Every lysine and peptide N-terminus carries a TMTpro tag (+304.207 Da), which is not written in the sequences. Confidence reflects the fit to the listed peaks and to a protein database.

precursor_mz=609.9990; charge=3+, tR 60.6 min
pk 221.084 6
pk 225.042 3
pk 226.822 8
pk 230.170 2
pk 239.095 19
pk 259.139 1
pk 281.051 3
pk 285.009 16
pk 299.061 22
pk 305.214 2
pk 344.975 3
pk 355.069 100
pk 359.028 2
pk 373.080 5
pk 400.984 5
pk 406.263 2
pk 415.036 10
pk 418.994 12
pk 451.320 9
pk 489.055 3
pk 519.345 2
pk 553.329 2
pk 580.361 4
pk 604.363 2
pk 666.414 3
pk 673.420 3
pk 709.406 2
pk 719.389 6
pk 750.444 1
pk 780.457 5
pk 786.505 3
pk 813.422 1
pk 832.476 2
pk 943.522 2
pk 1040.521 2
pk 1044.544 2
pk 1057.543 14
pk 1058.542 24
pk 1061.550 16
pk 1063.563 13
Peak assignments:
y1 +K: 451.320
y2 +E: 580.361
y3 +E: 709.406
b3 +EGL: 604.363
b4 +D: 719.389
b5 +L: 832.476
a1: 406.263
cleaved tag: 305.214
Peptide call: EGLDLDTAEEK, 90%
Mass error: -0.4 ppm
Matched intensity: 9%
Backbone bonds with an ion: 6 of 10
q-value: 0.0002
Organism: Bdellovibrio bacteriovorus
Residues whose order the peaks leave open: E1-L3, D6-A8
Likely also present: TFLNYTR (2+, m/z 609.84): b2 553.329, b3 666.414, b4 780.457, y6 813.422, b5 943.522

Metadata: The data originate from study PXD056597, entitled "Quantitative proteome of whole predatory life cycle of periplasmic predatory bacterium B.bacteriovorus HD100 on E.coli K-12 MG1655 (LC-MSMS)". The sample originates from Bdellovibrio bacteriovorus HD100. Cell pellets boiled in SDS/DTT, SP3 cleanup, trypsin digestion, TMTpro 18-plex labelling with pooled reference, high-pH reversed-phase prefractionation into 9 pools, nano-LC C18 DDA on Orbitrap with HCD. The sample: strain: HD100 and K-12 MG1655; material: cell pellet; genotype: wild type; medium: Ca/HEPES buffer. The digestion used trypsin. Analysis was carried out on Orbitrap Fusion Lumos.